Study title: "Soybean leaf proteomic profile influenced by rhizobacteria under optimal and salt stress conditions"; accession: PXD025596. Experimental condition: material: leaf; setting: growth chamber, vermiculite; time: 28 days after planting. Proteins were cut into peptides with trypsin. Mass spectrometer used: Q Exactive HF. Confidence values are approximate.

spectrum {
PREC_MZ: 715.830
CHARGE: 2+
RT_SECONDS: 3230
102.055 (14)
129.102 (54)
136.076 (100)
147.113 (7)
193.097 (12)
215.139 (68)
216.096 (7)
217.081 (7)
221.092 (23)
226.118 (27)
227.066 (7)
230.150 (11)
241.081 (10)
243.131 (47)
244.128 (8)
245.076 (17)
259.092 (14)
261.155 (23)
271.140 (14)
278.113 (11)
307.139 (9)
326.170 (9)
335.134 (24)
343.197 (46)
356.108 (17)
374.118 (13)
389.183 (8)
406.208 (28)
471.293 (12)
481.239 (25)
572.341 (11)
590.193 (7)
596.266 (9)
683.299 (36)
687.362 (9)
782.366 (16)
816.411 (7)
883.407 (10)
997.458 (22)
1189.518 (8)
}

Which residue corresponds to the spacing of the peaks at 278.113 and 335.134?
The gap is 57.021, which matches glycine (G), residue mass 57.021.

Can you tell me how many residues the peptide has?
A total of 14 residues.

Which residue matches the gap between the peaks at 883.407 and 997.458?
Measured gap 114.051 versus residue mass 114.043: a match to asparagine (N).

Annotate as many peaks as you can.
147.113 y1, 261.155 y2, 481.239 y4, 596.266 y5, 683.299 y6, 782.366 y7, 883.407 y8, 997.458 y9, 221.092 b2, 278.113 b3, 335.134 b4, 129.102 y1-H2O, 244.128 y2-NH3, 406.208 y3-H2O, 193.097 a2, 307.139 a4, 216.096 internal NT, 271.140 internal GVN, 136.076 imm Y

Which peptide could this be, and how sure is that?
YGGGVNTVSDGYNK (confident)
Likely also present: IEEDEEDTKPQV (2+), giving 243.131 b2, 343.197 y3, 471.293 y4, 572.341 y5, 687.362 y6, 816.411 y7, 1189.518 y10